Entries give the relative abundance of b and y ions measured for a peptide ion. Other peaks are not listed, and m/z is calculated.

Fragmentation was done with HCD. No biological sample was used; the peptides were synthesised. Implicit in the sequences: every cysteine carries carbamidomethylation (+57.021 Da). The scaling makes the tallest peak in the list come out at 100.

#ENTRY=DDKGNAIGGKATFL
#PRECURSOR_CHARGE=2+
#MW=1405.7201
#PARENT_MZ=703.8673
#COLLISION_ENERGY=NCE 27
# m/z	intensidade	atribuição
132.1019	4.5	y1
231.0612	4.3	b2
279.1703	58.9	y2
359.1561	12.6	b3
380.2180	9.4	y3
416.1776	18.0	b4
451.2551	5.1	y4
478.7434	1.5	b10++
514.2620	11.6	b11++
530.2205	24.0	b5
564.7858	28.5	b12++
579.3501	7.0	y5
588.8404	58.6	y12++
601.2576	36.8	b6
636.3715	15.6	y6
638.3200	40.8	b13++
646.3539	49.0	y13++
693.3930	100.0	y7
714.3417	50.1	b7
771.3632	8.4	b8
806.4771	36.3	y8
828.3846	5.1	b9
877.5142	17.7	y9
956.4796	13.5	b10
991.5571	9.8	y10
1027.5167	13.0	b11
1048.5786	31.9	y11
1128.5643	14.2	b12
1176.6736	1.0	y12
1275.6328	1.0	b13
//

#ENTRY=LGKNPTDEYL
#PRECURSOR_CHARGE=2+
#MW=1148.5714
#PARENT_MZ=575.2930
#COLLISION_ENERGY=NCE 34
# m/z	intensidade	atribuição
132.1019	87.2	y1
171.1128	17.3	b2
295.1652	100.0	y2
299.2078	14.2	b3
363.6927	19.3	b7++
413.2507	68.8	b4
509.7456	4.4	b9++
510.3035	2.5	b5
611.3511	10.5	b6
640.2825	2.4	y5
726.3781	25.9	b7
737.3352	19.6	y6
855.4207	96.8	b8
979.4731	7.0	y8
1018.4840	21.2	b9
1036.4945	19.1	y9
//

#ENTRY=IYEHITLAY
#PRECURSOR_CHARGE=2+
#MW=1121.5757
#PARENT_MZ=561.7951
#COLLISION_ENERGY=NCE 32
# m/z	intensidade	atribuição
182.0812	100.0	y1
253.1183	33.2	y2
277.1547	2.6	b2
328.6738	0.6	b5++
366.2024	0.5	y3
379.1976	4.1	b6++
406.1973	0.9	b3
435.7396	0.6	b7++
543.2562	28.9	b4
656.3402	19.0	b5
717.3930	0.9	y6
757.3879	40.9	b6
846.4356	1.7	y7
870.4720	17.5	b7
941.5091	15.8	b8
1009.4989	2.6	y8
//

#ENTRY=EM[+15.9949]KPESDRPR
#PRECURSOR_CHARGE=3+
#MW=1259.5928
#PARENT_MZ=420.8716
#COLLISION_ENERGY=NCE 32
# m/z	intensidade	atribuição
175.1190	4.4	y1
214.6400	7.4	y3++
272.1717	4.9	y2
315.6695	13.3	y5++
380.1908	4.0	y6++
428.2728	6.0	y3
428.7172	100.0	y7++
492.7647	16.9	y8++
566.2824	1.8	y9++
856.4272	1.7	y7
//

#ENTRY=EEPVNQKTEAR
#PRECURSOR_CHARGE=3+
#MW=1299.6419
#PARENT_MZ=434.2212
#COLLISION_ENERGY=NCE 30
# m/z	intensidade	atribuição
175.1190	20.4	y1
246.1561	27.6	y2
259.0925	6.8	b2
375.1987	9.8	y3
423.7250	63.5	y7++
473.2592	35.5	y8++
476.2463	43.9	y4
521.7856	100.0	y9++
604.3413	21.1	y5
732.3999	7.1	y6
846.4428	35.1	y7
//

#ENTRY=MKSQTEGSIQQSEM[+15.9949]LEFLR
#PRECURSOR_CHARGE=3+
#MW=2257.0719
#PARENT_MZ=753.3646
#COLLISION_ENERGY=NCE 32
# m/z	intensidade	atribuição
175.1190	76.5	y1
260.1427	30.3	b2
288.2030	28.1	y2
347.1747	9.6	b3
412.7204	9.5	y6++
435.2714	96.7	y3
475.2333	10.9	b4
564.3140	88.8	y4
576.2810	19.6	b5
677.3981	100.0	y5
705.3236	22.5	b6
762.3451	10.5	b7
824.4335	76.3	y6
849.3771	68.3	b8
953.4761	53.8	y7
962.4612	42.8	b9
1040.5081	88.6	y8
1090.5198	29.2	b10
1168.5667	47.3	y9
1296.6252	15.7	y10
//

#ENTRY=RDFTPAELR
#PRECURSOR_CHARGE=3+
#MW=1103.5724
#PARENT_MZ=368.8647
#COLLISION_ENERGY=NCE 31
# m/z	intensidade	atribuição
175.1190	46.8	y1
272.1353	100.0	b2
288.2030	60.9	y2
293.1714	22.3	y5++
417.2456	34.5	y3
419.2037	61.0	b3
488.2827	69.5	y4
520.2514	35.5	b4
585.3355	73.8	y5
//

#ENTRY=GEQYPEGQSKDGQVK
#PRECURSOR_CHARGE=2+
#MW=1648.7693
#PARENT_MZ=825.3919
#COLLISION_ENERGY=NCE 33
# m/z	intensidade	atribuição
147.1128	6.5	y1
187.0713	23.8	b2
246.1812	5.6	y2
315.1299	62.9	b3
431.2613	12.4	y4
473.7513	3.7	y9++
478.1932	9.8	b4
538.2725	2.3	y10++
546.2882	6.6	y5
575.2460	2.9	b5
586.7990	47.1	y11++
668.3306	16.7	y12++
674.3832	4.5	y6
732.3599	1.3	y13++
761.4152	12.2	y7
946.4952	20.0	y9
1075.5378	8.8	y10
1172.5906	100.0	y11
1219.5226	1.2	b11
1335.6539	10.0	y12
1404.6027	1.8	b13
1503.6710	1.2	b14
//

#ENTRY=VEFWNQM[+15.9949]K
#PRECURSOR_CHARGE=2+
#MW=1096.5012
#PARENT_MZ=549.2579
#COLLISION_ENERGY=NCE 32
# m/z	intensidade	atribuição
147.1128	7.2	y1
229.1183	100.0	b2
268.6285	0.3	y4++
294.1482	14.6	y2
361.6682	4.7	y5++
376.1867	8.8	b3
422.2068	8.1	y3
435.2024	18.1	y6++
536.2497	49.0	y4
562.2660	1.7	b4
676.3090	0.7	b5
722.3290	40.9	y5
869.3975	64.9	y6
998.4400	16.0	y7
//